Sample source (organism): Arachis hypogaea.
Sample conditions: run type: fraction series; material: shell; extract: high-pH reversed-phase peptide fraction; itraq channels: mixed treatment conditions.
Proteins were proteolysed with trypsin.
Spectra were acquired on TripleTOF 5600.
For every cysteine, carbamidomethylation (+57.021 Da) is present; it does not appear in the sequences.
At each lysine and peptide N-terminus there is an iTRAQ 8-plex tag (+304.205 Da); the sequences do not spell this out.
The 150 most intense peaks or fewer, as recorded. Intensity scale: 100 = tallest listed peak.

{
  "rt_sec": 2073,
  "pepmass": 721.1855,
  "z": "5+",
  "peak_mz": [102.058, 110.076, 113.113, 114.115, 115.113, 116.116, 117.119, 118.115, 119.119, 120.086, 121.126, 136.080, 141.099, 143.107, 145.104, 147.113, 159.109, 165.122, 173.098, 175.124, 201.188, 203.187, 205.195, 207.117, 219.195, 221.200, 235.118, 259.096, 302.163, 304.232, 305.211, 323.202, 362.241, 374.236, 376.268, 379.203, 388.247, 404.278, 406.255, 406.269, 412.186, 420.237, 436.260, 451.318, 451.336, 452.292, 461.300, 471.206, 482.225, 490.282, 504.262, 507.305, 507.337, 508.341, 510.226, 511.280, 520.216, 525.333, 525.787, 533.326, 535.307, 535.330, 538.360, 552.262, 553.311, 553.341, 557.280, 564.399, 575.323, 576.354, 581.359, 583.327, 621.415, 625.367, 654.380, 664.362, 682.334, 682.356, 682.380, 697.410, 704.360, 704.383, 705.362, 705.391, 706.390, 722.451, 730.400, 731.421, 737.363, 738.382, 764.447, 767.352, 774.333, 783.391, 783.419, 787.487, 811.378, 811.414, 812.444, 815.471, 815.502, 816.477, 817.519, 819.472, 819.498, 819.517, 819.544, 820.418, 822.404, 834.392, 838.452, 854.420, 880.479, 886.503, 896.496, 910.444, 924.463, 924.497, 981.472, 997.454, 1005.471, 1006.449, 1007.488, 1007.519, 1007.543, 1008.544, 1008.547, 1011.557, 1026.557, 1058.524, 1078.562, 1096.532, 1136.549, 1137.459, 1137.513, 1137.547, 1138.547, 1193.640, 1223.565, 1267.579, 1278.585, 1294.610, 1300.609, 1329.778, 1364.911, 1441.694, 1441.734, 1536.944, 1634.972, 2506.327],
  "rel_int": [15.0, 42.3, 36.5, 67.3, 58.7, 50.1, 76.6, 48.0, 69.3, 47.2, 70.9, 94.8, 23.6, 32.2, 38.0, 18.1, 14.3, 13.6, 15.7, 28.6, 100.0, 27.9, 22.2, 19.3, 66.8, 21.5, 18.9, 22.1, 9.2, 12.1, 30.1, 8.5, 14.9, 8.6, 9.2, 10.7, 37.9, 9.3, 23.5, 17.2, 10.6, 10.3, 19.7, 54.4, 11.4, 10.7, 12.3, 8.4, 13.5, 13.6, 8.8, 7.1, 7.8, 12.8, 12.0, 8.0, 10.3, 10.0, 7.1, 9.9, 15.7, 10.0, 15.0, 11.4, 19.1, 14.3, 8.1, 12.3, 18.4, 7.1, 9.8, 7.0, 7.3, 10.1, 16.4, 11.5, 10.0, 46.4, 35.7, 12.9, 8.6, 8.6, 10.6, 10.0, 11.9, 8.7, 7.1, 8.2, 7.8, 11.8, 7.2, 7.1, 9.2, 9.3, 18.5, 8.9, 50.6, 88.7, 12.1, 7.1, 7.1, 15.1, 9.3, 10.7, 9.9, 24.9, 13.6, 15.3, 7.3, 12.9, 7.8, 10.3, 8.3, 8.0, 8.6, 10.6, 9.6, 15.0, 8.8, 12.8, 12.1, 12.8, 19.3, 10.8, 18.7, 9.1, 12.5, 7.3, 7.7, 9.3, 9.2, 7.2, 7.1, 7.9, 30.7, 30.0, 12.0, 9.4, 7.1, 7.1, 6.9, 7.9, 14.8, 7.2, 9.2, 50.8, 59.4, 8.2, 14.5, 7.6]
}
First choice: TFEELTAAYESGEVHPGDLKPALSK
Chance of being right: 90%
Modified residues: only the fixed ones; Precursor mass error: -14.8 ppm; Explained intensity: 31%; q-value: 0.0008; Measured neutral mass: 3600.891 Da
Annotated peaks: 113.113 reporter ion | 114.115 reporter ion | 115.113 reporter ion | 116.116 reporter ion | 117.119 reporter ion | 118.115 reporter ion | 119.119 reporter ion | 305.211 tag ion | 406.255 b1+ | 451.318 y1+ | 525.333 a2+ | 538.360 y2+ | 654.380 a3+ | 664.362 b3-H2O+ | 682.380 b3+ | 783.419 a4+ | 811.414 b4+ | 812.444 y17+++ | 817.519 y10++ | 819.517 y5+ | 924.497 b5+ | 1007.543 b6-H2O+ | 1008.544 b6-H2O+ M+1 | 1008.547 b6-H2O+ M+1 | 1078.562 b7-H2O+ | 1364.911 y7+ | 1441.734 b10-H2O+ | 1536.944 y9+ | 2506.327 y18+